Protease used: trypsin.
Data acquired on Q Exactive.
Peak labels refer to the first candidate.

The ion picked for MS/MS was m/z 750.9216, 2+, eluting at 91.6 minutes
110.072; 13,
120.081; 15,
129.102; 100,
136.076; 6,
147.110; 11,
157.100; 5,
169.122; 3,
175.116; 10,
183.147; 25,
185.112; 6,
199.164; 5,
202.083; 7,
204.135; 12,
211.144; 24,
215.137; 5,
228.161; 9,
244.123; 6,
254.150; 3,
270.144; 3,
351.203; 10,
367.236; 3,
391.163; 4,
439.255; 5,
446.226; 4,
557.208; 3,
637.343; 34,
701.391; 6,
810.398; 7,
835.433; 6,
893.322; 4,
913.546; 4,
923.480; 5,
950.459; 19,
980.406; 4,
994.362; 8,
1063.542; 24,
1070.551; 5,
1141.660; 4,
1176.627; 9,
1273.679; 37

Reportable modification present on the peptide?
None to report.

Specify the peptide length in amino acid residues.
13 residues.

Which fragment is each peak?
ion	m/z
y1	147.110
y2	204.135
y3	351.203
y7	835.433
y8	950.459
y9	1063.542
y10	1176.627
y11	1273.679
y11++	637.343
y12++	701.391
y1-H2O	129.102
b2-NH3	211.144
int. PLLD	439.255
F immonium	120.081

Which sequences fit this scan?
VKPLLDQNELFGK - 99%